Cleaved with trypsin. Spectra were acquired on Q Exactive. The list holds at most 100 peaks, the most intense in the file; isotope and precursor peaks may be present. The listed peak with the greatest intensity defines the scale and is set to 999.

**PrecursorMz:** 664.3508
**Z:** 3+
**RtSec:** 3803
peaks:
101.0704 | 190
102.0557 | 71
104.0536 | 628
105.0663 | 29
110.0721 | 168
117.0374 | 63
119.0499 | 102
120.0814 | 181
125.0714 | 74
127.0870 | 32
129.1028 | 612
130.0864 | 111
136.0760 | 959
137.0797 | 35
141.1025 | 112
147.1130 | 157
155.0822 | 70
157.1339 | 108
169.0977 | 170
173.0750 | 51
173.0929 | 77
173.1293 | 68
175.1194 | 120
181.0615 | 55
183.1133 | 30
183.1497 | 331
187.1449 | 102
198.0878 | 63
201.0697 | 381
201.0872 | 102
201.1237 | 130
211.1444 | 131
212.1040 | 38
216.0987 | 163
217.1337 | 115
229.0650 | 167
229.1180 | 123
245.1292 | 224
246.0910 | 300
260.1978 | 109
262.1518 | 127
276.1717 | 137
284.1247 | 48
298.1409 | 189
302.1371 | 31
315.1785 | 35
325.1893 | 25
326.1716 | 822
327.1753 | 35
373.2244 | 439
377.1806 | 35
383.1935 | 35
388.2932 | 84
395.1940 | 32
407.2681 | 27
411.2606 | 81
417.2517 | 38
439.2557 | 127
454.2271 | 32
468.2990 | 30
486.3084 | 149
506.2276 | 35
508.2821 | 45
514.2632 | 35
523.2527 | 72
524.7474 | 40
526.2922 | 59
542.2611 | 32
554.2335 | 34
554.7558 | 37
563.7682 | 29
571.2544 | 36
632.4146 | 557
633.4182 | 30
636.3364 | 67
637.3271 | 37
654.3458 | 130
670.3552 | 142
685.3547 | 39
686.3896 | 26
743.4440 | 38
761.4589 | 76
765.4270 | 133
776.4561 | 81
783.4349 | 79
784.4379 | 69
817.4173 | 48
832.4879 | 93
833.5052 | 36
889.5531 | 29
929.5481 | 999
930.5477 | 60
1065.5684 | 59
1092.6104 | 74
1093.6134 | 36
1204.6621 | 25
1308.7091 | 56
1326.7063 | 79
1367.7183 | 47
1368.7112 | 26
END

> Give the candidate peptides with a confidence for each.
MNPLDLSQYPAEPFKIK
Confidence in the match: high

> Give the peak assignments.
101.0704 immonium Q
102.0557 immonium E
104.0536 immonium M
120.0814 immonium F
129.1028 y1-H2O+
130.0864 y1-NH3+
136.0760 immonium Y
137.0797 immonium Y isotope
147.1130 y1+
229.0650 b2-NH3+
246.0910 b2+
260.1978 y2+
298.1409 int PAE
325.1893 int NPL
326.1716 int PLD
327.1753 int PLD isotope
373.2244 int PFK
388.2932 y3+
395.1940 int PAEP
439.2557 int PLDL
486.3084 int PFKI
542.2611 int PAEPF
554.2335 b5-NH3+
571.2544 b5+
632.4146 y5+
633.4182 y5+ isotope
654.3458 int PLDLSQ
670.3552 int PAEPFK
743.4440 y6-H2O+
761.4589 y6+
832.4879 y7+
929.5481 y8+
930.5477 y8+ isotope
1092.6104 y9+
1093.6134 y9+ isotope